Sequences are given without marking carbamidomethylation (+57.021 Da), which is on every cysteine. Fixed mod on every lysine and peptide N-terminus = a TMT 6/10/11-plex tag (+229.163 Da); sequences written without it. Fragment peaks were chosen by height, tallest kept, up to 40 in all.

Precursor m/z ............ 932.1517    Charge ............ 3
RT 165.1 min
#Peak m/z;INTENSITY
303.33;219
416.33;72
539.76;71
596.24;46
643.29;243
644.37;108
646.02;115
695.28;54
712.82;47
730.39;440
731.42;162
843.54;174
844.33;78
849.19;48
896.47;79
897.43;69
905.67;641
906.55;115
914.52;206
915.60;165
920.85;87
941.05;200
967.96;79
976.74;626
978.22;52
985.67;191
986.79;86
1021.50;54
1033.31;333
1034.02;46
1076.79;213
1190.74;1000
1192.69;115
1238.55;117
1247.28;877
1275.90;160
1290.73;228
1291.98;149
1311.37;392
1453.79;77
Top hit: SSCNSQQGLVYDQLAALSNLLGAR (90%)
Mass error: +1.8 ppm
Share of listed intensity explained: 55%
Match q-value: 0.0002
Organism: Paratrimastix pyriformis
Neutral mass: 2793.433 Da
Fragment annotation:
303.33  y_3
416.33  y_4
539.76  b_8++
596.24  b_9++
643.29  y_6
644.37  y_6 isotope
646.02  b_10++
730.39  y_7
731.42  y_7 isotope
843.54  y_8
849.19  b_13++
905.67  b_14++
914.52  y_9
941.05  b_15++
976.74  b_16++
985.67  y_10
986.79  y_10 isotope
1021.50  b_7
1033.31  b_17++
1076.79  b_18++
1290.73  b_10
1453.79  b_11

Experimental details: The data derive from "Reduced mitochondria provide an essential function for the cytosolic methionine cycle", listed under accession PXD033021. Sample: Paratrimastix pyriformis. Recorded for this sample: material: cells; tmt channels: differential centrifugation subcellular fractions (LOPIT). Digestion was done with trypsin. Instrument: Orbitrap Fusion; fragmentation: CID. Fragment masses are of low resolution, good to about 0.5 m/z.